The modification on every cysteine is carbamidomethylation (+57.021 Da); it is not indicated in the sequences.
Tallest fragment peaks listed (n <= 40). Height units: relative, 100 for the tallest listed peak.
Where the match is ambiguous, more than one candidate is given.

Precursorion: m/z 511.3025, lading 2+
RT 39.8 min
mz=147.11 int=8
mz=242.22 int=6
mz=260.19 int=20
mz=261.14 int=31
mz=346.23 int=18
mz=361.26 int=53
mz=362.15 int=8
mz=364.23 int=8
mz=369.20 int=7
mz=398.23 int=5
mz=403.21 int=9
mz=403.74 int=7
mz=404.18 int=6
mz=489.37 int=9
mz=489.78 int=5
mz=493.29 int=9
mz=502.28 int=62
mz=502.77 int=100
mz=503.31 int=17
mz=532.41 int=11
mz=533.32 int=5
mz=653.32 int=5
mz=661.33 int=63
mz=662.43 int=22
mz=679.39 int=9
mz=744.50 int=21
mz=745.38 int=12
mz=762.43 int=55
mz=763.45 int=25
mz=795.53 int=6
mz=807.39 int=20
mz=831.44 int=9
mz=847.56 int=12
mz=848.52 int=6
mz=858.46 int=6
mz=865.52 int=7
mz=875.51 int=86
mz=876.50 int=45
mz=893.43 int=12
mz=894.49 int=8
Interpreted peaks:
147.11 → y1
260.19 → y2
361.26 → y3
653.32 → y5
865.52 → y7
369.20 → b3
532.41 → b4
661.33 → b5
762.43 → b6
875.51 → b7
242.22 → y2-18
744.50 → b6-18
858.46 → b7-17
847.56 → a7 or y7-18
502.77 → precursor-18^2
362.15 → y3 isotope
533.32 → b4 isotope
662.43 → b5 isotope
763.45 → b6 isotope
876.50 → b7 isotope
ID: RVLYETLK
Confidence in the match: 99%
Chemical formula: C47H80N12O13
Backbone bonds with an ion: 6 of 7
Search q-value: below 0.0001
Source protein: Protochlorophyllide reductase (AB1Y20_011385, A0AB34IQG2)
Species: Prymnesium parvum
Measured neutral mass: 1020.590 Da

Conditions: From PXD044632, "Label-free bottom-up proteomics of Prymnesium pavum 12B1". The analysed material came from Prymnesium parvum. Recorded for this sample: strain: 12B1; material: lyophilized cell pellet; extract: tryptic peptides (urea/SDS lysate). Peptides were produced with trypsin as the protease. Measured on Orbitrap Fusion (CID). The fragment scans are low resolution (about ±0.5 m/z).